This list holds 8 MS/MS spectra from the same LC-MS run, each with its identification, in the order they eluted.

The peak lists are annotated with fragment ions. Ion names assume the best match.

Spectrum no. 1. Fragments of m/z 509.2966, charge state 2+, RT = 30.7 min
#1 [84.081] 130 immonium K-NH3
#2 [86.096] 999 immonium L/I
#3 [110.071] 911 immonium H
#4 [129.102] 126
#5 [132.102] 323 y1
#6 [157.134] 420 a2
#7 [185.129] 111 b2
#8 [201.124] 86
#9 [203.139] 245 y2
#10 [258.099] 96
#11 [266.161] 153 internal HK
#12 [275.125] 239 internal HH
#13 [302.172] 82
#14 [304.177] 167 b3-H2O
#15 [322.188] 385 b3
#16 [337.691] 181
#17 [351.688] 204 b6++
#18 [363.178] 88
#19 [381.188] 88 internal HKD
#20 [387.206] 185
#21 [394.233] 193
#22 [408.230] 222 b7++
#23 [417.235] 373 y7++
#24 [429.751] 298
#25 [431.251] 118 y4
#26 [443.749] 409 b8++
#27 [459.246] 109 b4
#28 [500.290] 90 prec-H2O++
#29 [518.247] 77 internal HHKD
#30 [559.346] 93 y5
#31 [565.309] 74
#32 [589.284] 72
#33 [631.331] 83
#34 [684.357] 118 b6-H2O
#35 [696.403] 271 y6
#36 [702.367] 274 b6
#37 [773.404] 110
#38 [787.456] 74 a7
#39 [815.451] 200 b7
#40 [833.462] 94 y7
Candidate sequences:
* ALHHKDIAL, 99%
Modifications: none
Theoretical neutral mass: 1016.5767 Da
Explained intensity: 80%
Bond coverage: 7 of 8
Neutral mass: 1016.579 Da

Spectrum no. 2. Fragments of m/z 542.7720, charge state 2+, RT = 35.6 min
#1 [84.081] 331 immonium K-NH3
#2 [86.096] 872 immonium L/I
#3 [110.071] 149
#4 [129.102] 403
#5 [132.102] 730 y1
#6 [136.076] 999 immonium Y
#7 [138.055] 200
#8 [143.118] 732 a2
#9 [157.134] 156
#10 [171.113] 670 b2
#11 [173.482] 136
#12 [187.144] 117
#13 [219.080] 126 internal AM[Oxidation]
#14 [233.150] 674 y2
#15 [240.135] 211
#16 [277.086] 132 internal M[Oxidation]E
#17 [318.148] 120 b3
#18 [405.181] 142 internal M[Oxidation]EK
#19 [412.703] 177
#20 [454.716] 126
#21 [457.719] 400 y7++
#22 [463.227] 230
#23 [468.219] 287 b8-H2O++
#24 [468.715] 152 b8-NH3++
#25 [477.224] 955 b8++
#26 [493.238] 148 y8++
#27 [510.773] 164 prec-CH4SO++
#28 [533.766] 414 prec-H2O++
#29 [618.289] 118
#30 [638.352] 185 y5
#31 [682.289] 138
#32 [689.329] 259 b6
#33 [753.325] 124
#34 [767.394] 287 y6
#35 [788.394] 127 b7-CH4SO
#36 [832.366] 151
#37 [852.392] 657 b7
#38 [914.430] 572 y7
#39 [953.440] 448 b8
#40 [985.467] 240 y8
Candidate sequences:
* VAM[Oxidation]EKNYTL, 99%
Modifications: oxidation on M3
Theoretical neutral mass: 1083.5270 Da
Explained intensity: 82%
Bond coverage: 7 of 8
Neutral mass: 1083.529 Da

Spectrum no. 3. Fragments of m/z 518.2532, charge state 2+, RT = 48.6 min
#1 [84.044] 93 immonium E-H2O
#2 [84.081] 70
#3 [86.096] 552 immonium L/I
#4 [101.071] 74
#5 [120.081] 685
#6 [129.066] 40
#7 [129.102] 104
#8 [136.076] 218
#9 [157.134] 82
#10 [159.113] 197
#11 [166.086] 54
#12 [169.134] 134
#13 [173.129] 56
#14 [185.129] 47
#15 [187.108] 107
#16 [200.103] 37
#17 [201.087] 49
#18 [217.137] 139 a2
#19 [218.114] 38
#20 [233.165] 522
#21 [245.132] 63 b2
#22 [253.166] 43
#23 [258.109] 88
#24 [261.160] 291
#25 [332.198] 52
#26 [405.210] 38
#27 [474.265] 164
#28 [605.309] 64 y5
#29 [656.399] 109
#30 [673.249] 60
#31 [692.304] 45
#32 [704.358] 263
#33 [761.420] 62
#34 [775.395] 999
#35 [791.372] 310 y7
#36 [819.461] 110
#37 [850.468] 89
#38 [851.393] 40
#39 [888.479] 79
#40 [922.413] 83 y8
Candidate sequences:
* IMGEAMERV, 90%
Modifications: none
Theoretical neutral mass: 1034.4889 Da
Explained intensity: 21%
Bond coverage: 3 of 8
Neutral mass: 1034.492 Da
Further peaks fit a co-eluting peptide: FLAGEIRET [z=2] - b2 261.160, b3 332.198, y3 405.210, y6 704.358, y7 775.395, y8 888.479

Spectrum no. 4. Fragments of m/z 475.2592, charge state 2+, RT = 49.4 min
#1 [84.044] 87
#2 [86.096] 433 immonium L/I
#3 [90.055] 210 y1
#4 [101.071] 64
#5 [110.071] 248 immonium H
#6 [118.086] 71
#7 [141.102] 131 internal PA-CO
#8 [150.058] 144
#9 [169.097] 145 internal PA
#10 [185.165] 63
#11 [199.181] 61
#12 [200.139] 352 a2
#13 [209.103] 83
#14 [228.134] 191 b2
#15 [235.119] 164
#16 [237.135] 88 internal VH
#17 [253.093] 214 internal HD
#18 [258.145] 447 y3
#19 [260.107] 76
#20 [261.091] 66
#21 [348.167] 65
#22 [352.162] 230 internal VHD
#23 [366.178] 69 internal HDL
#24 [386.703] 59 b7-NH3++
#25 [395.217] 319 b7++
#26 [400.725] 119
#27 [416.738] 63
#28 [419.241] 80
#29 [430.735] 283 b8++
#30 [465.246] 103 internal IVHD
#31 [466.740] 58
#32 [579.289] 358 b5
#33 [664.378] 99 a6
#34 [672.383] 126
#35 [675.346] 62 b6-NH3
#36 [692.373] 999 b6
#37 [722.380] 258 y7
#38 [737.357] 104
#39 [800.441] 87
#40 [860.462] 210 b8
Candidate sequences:
* NIVHDLPAA, 99%
Modifications: none
Theoretical neutral mass: 948.5029 Da
Explained intensity: 78%
Bond coverage: 5 of 8
Neutral mass: 948.504 Da

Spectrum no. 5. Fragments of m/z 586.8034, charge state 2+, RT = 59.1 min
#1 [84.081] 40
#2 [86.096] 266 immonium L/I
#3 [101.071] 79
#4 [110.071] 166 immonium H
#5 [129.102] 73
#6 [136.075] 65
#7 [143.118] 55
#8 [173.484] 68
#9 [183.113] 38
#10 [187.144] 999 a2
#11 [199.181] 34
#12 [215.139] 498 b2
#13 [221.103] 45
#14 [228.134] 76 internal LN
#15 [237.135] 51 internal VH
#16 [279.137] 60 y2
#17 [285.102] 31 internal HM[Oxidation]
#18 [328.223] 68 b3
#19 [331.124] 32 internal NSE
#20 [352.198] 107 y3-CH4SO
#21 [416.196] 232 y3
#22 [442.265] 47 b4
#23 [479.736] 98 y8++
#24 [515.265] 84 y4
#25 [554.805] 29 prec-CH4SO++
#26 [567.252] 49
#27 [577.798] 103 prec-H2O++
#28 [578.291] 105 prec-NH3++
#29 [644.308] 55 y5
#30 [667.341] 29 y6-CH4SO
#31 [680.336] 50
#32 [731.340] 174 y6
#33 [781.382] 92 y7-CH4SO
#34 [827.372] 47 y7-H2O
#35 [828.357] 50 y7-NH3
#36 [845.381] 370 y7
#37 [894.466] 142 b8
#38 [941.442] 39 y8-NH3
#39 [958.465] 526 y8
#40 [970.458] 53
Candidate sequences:
* TLLNSEVHM[Oxidation]L, 99%
Modifications: oxidation on M9
Theoretical neutral mass: 1171.5907 Da
Explained intensity: 88%
Bond coverage: 7 of 9
Neutral mass: 1171.592 Da

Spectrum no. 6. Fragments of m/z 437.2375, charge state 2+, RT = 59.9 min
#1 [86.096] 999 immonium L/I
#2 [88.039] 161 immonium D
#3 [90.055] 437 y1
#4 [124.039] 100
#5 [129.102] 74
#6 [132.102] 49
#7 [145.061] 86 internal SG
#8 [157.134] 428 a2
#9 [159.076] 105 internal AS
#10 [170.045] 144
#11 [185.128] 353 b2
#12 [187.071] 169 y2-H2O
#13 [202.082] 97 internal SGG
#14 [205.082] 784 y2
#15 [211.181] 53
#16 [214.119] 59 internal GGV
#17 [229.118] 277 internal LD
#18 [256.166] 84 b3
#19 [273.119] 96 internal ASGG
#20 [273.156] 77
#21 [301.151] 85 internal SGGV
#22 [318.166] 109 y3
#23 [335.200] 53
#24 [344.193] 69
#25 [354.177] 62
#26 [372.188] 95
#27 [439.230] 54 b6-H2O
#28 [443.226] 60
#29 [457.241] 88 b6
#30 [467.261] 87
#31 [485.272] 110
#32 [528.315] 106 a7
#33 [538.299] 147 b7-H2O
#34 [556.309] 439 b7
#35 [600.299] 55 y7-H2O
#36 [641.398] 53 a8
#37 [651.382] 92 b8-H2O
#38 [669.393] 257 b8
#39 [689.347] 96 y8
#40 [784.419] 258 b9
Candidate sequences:
* ALASGGVLDA, 99%
Modifications: none
Theoretical neutral mass: 872.4603 Da
Explained intensity: 85%
Bond coverage: 6 of 9
Neutral mass: 872.460 Da

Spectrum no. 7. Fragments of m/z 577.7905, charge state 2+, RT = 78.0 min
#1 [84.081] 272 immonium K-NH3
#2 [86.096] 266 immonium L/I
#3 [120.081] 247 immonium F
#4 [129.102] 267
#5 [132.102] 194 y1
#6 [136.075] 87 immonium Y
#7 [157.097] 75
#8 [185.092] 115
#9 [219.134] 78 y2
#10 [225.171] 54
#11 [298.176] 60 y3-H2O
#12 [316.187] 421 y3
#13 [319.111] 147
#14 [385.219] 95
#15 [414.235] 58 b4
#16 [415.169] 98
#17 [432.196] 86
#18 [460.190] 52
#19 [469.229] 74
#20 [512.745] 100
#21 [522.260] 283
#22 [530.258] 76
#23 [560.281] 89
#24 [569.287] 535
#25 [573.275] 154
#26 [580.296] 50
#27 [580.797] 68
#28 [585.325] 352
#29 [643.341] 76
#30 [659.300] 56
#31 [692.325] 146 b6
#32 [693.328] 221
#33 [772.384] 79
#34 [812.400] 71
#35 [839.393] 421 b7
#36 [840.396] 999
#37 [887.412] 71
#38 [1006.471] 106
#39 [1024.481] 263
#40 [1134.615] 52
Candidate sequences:
* KGIDYDFPSL, 99%
Modifications: none
Theoretical neutral mass: 1153.5655 Da
Explained intensity: 32%
Bond coverage: 5 of 9
Neutral mass: 1153.566 Da

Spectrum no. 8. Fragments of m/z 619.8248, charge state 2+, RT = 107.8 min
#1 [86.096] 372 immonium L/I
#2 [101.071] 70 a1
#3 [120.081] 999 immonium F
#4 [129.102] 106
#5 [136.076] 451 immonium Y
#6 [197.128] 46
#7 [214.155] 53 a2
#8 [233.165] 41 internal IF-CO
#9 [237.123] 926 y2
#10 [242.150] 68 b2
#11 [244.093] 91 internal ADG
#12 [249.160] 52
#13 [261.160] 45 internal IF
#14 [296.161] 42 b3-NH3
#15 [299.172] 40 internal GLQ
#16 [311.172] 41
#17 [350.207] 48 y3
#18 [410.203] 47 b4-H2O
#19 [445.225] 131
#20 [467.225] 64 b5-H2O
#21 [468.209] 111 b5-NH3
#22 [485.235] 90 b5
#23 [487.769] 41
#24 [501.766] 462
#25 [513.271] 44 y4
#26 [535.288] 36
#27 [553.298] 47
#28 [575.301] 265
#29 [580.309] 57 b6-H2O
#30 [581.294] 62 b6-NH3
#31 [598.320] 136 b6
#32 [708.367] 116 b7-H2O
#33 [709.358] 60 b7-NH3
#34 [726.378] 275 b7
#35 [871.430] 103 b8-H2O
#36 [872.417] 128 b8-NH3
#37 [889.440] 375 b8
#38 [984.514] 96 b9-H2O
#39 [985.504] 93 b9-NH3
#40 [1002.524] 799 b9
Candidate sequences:
* QLADGLQYIFA, 99%
Modifications: none
Theoretical neutral mass: 1237.6343 Da
Explained intensity: 83%
Bond coverage: 6 of 10
Neutral mass: 1237.635 Da

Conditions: Taxonomy: Homo sapiens. Recorded for this sample: run type: fraction series; strain: SK-N-MC expressing HLA-A*02:01; material: cells; health: Ewing sarcoma; treatment: interferon gamma; dose: 100 IU/mL; time: 24 h; extract: HLA class I peptides (bb7.2 immunoprecipitation); fraction: 6. Note that the peptides were measured with no protease digestion. Instrument = Orbitrap Fusion; fragmentation = HCD.